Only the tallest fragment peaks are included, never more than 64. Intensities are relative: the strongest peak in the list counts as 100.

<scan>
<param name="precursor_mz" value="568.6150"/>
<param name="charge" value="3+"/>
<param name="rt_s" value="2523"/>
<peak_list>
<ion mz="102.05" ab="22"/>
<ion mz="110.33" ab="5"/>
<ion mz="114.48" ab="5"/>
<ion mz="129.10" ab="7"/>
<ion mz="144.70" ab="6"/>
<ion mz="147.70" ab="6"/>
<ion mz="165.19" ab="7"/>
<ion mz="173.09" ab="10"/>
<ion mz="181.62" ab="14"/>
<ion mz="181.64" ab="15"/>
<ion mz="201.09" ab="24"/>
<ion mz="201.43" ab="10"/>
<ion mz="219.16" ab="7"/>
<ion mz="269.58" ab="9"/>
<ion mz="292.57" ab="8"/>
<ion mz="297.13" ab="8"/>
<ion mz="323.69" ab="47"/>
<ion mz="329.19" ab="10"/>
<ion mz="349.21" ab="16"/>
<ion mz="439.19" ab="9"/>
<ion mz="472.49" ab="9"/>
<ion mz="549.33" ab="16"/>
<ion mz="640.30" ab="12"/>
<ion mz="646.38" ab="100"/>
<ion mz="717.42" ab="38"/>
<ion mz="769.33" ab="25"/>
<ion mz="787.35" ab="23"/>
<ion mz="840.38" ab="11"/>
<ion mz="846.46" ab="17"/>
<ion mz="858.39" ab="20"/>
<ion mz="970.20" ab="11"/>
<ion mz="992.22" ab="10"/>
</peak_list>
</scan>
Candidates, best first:
1) QPETTTEAEAPSLTTK 90%
Mods: none; Monoisotopic mass: 1702.8261 Da; Explained intensity: 74%; Cleavages seen: 6 of 15; Observed mass: 1702.823 Da; Residues the ladder does not order: Q1-E7, S12-L13, T14-K16
Annotation: 102.05 (Imm-E) | 129.10 (y1-18) | 173.09 (internal EA-28) | 201.09 (internal EA) | 323.69 (y6^2) | 349.21 (y3) | 439.19 (b4-17) | 549.33 (y5) | 640.30 (b6-18) | 646.38 (y6) | 717.42 (y7) | 769.33 (b7-18) | 787.35 (b7) | 840.38 (b8-18) | 846.46 (y8) | 858.39 (b8)

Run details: Source species: Arabidopsis thaliana. Conditions of this sample: genotype: DCS2 overexpression (YFP tag); treatment: immunoprecipitation bait DCS2 (YFP tag). Protease used: trypsin. Mass spectrometer Orbitrap Fusion, fragmentation HCD.